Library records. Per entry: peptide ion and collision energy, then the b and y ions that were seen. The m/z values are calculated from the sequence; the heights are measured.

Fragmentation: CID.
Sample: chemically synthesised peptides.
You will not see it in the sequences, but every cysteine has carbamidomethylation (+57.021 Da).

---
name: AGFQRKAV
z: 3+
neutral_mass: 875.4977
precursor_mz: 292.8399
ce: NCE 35
mz: [129.0659, 237.1634, 301.1927, 344.6981, 374.7269, 380.2166, 403.2376, 404.1928]
h: [10, 1, 2, 1, 81, 2, 100, 42]
ion: ["b2", "y4²⁺", "y5²⁺", "b6²⁺", "y6²⁺", "b7²⁺", "y7²⁺", "b4"]

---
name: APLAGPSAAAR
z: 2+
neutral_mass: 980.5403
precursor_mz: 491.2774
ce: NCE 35
mz: [169.0972, 175.1190, 246.1561, 282.1812, 286.6612, 315.1719, 317.1932, 353.2183, 388.2303, 407.2325, 410.2398, 455.7589, 475.2623, 572.3151, 594.3246, 629.3365, 665.3617, 700.3737, 736.3988, 807.4359, 813.4577, 910.5105]
h: [9, 3, 3, 29, 1, 4, 8, 34, 8, 14, 20, 68, 5, 52, 4, 100, 5, 64, 2, 3, 28, 1]
ion: ["b2", "y1", "y2", "b3", "y6²⁺", "y7²⁺", "y3", "b4", "y4", "y9²⁺", "b5", "y10²⁺", "y5", "y6", "b7", "y7", "b8", "y8", "b9", "b10", "y9", "y10"]

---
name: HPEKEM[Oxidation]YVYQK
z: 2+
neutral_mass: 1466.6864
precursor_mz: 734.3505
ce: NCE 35
mz: [235.1190, 438.2347, 597.2684, 617.2946, 661.2977, 665.8210, 847.4019, 976.4445, 1030.4662, 1104.5394, 1193.5295, 1233.5820, 1330.6348]
h: [18, 9, 6, 3, 18, 100, 3, 6, 6, 12, 3, 41, 6]
ion: ["b2", "y3", "b9²⁺", "y9²⁺", "b10²⁺", "y10²⁺", "y6", "y7", "b8", "y8", "b9", "y9", "y10"]

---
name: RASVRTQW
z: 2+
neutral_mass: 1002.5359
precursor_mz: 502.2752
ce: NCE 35
mz: [205.0972, 228.1455, 285.6772, 315.1775, 333.1557, 336.2010, 345.1901, 388.7061, 400.2303, 414.2459, 424.2247, 434.2034, 570.3470, 590.3045, 671.3947, 689.3729, 776.4050, 847.4421]
h: [11, 3, 19, 14, 3, 16, 14, 2, 100, 16, 18, 4, 4, 6, 3, 6, 16, 26]
ion: ["y1", "b2", "b5²⁺", "b3", "y2", "b6²⁺", "y5²⁺", "y6²⁺", "b7²⁺", "b4", "y7²⁺", "y3", "b5", "y4", "b6", "y5", "y6", "y7"]

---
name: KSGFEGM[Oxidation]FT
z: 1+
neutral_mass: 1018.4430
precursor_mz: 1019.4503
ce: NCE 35
mz: [414.1693, 420.2242, 471.1908, 549.2667, 600.2334, 606.2882, 747.3018, 753.3236, 804.3232, 891.3553, 900.3920]
h: [2, 6, 3, 47, 6, 12, 7, 26, 16, 47, 100]
ion: ["y3", "b4", "y4", "b5", "y5", "b6", "y6", "b7", "y7", "y8", "b8"]

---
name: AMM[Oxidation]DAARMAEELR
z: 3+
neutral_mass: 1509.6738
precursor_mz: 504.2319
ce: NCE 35
mz: [175.1190, 203.0849, 288.2030, 350.1203, 374.6866, 382.1649, 417.2456, 447.6852, 452.7371, 465.1472, 483.2037, 488.2556, 523.7742, 536.1843, 546.2882, 547.7250, 581.2877, 612.2463, 617.3253, 654.8054, 668.7883, 720.3256, 748.3658]
h: [4, 3, 4, 1, 1, 3, 3, 3, 4, 2, 17, 10, 6, 7, 6, 4, 23, 3, 3, 100, 2, 5, 2]
ion: ["y1", "b2", "y2", "b3", "y6²⁺", "b7²⁺", "y3", "b8²⁺", "y7²⁺", "b4", "b9²⁺", "y8²⁺", "y9²⁺", "b5", "y4", "b10²⁺", "y10²⁺", "b11²⁺", "y5", "y11²⁺", "b12²⁺", "y12²⁺", "y6"]

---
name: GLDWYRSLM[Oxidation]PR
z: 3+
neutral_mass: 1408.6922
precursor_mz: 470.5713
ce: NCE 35
mz: [171.1128, 175.1190, 272.1717, 286.1397, 388.2158, 396.1954, 419.2071, 439.7114, 496.2534, 532.2912, 562.7871, 569.7711, 619.3232, 620.3006]
h: [7, 1, 2, 4, 3, 4, 4, 3, 3, 2, 17, 1, 4, 100]
ion: ["b2", "y1", "y2", "b3", "y6²⁺", "b6²⁺", "y3", "b7²⁺", "b8²⁺", "y4", "y8²⁺", "b9²⁺", "y5", "y9²⁺"]

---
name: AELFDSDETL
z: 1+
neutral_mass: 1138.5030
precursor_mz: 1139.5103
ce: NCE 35
mz: [461.2395, 564.2512, 576.2664, 663.2985, 679.2781, 778.3254, 826.3465, 907.3680, 939.4305, 1008.4156]
h: [2, 2, 9, 8, 8, 21, 16, 61, 20, 100]
ion: ["b4", "y5", "b5", "b6", "y6", "b7", "y7", "b8", "y8", "b9"]

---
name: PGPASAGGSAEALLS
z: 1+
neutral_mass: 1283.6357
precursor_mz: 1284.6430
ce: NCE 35
mz: [481.2405, 595.2834, 682.3155, 753.3526, 804.4098, 882.3952, 953.4323, 962.4789, 1066.5164, 1130.5688, 1179.6005, 1187.5902]
h: [3, 3, 3, 5, 1, 25, 23, 1, 57, 11, 100, 2]
ion: ["b6", "b8", "b9", "b10", "y9", "b11", "b12", "y11", "b13", "y13", "b14", "y14"]

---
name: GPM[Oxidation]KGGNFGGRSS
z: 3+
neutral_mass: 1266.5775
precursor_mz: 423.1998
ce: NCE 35
mz: [155.0815, 232.1166, 302.1169, 305.6508, 329.6525, 349.1830, 362.6723, 391.1830, 403.1867, 406.2045, 430.2119, 463.2259, 483.7412, 487.2333, 538.2587, 544.2548, 557.2589, 610.2944, 658.2977, 838.3802]
h: [3, 3, 3, 27, 8, 4, 16, 10, 22, 25, 4, 100, 21, 6, 4, 11, 62, 16, 7, 2]
ion: ["b2", "y5²⁺", "b3", "y6²⁺", "b7²⁺", "y3", "y7²⁺", "y8²⁺", "b8²⁺", "y4", "b4", "y5", "y10²⁺", "b5", "b11²⁺", "b6", "y11²⁺", "y6", "b7", "y9"]

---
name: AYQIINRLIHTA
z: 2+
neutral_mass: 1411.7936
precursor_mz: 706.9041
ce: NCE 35
mz: [235.1077, 328.1616, 363.1663, 430.2429, 441.2456, 476.2504, 486.7849, 525.8246, 543.3269, 554.3297, 589.3344, 611.8564, 662.3802, 671.3855, 824.4737, 859.4785, 937.5578, 972.5625, 1050.6418, 1085.6466, 1178.7004, 1222.7054]
h: [1, 16, 8, 2, 3, 6, 4, 2, 2, 3, 12, 76, 46, 7, 13, 7, 17, 21, 8, 100, 1, 3]
ion: ["b2", "y3", "b3", "b7²⁺", "y4", "b4", "b8²⁺", "y9²⁺", "b9²⁺", "y5", "b5", "b10²⁺", "b11²⁺", "y11²⁺", "y7", "b7", "y8", "b8", "y9", "b9", "y10", "b10"]

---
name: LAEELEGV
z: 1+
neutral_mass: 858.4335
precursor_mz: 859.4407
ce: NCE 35
mz: [314.1711, 417.2344, 443.2137, 546.2770, 556.2977, 675.3196, 685.3403, 742.3618]
h: [4, 5, 20, 4, 37, 7, 100, 47]
ion: ["b3", "y4", "b4", "y5", "b5", "y6", "b6", "b7"]

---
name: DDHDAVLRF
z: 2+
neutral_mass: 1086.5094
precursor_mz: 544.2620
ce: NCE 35
mz: [322.1874, 368.1201, 429.2350, 435.2714, 461.7225, 483.1470, 486.7485, 534.3398, 554.1841, 605.3770, 653.2526, 720.4039, 766.3366, 857.4628]
h: [8, 12, 100, 17, 46, 19, 38, 12, 8, 33, 11, 49, 6, 3]
ion: ["y2", "b3", "y7²⁺", "y3", "b8²⁺", "b4", "y8²⁺", "y4", "b5", "y5", "b6", "y6", "b7", "y7"]

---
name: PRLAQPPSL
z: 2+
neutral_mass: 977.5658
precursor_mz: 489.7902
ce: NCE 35
mz: [254.1611, 283.6741, 316.1867, 332.2005, 367.2452, 380.7269, 413.2395, 424.2429, 438.2823, 541.2980, 566.3409, 663.3937, 725.4192, 847.4785]
h: [3, 1, 6, 10, 4, 7, 95, 18, 8, 3, 100, 4, 1, 5]
ion: ["b2", "b5²⁺", "y3", "b6²⁺", "b3", "b7²⁺", "y4", "b8²⁺", "b4", "y5", "b5", "b6", "y7", "b8"]